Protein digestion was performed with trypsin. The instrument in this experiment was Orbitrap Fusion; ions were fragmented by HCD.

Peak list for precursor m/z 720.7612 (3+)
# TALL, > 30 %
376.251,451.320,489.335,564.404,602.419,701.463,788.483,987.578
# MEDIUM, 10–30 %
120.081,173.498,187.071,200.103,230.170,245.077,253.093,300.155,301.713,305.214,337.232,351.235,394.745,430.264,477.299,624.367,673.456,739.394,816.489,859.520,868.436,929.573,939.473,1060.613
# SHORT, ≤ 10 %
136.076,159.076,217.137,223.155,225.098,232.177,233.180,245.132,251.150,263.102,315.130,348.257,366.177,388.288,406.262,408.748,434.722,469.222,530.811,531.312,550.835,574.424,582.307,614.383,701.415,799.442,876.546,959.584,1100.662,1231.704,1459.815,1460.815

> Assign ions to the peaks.
- int. AD-CO, 159.076
- int. AD, 187.071
- int. AQ, 200.103
- int. IM-CO, 217.137
- int. HL-CO, 223.155
- int. DH-CO, 225.098
- int. IM, 245.132
- int. HL, 251.150
- int. DH, 253.093
- int. LAD, 300.155
- tag ion, 305.214
- int. DAQ, 315.130
- a1, 348.257
- y3^2+, 351.235
- int. LDH, 366.177
- b1, 376.251
- y4^2+, 408.748
- y1, 451.320
- b2, 489.335
- y6^2+, 530.811
- y6^2+ M+1, 531.312
- y2, 564.404
- a3, 574.424
- b3, 602.419
- b4, 673.456
- y3, 701.463
- b5, 788.483
- y4, 816.489
- b6, 859.520
- y5, 929.573
- a7, 959.584
- b7, 987.578
- y6, 1060.613
- b8, 1100.662
- b9, 1231.704
- b11, 1459.815
- b11 M+1, 1460.815

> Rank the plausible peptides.
- [TMTpro]-ALLADAQIMLDHLK[TMTpro], firm

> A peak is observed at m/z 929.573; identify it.
Peak at m/z 929.573, assigned y5: the last 5 residues (LDHLK), charge 1+.

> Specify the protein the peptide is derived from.
Unconventional myosin-XVIIIa (Myo18a, D3ZFD0), residues 1653 to 1666.